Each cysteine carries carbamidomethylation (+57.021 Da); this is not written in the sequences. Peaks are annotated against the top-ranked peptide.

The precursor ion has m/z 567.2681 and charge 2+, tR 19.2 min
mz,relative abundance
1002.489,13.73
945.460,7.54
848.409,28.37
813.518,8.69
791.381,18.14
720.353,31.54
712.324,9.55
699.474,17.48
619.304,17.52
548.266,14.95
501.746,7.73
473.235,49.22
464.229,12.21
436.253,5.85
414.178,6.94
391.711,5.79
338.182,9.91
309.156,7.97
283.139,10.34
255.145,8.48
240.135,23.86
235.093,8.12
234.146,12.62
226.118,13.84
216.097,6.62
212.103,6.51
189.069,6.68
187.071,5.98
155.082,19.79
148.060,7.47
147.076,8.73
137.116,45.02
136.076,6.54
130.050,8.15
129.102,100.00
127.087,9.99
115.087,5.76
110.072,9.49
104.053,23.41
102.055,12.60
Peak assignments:
y2: 234.15
y6: 548.27
y7: 619.30
y8: 720.35
y9: 791.38
y10: 848.41
y11: 945.46
y11(2+): 473.24
y12: 1002.49
y12(2+): 501.75
b2: 189.07
b5: 414.18
y11-H2O(2+): 464.23
int. GPG: 212.10
int. PGA: 226.12
int. GPGA: 283.14
Imm-E: 102.06
Imm-M: 104.05
Candidates, best first:
  MGPGATAGGAEKS (0.99)
Explained intensity: 46%
Organism: Homo sapiens

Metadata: Sample species: Homo sapiens. Recorded for this sample: strain: MCF-7; material: cell lysate; method: SILAC, Q Exactive; silac pair: MCF-7 vs MCF-7 control. Fragment ions were generated by HCD.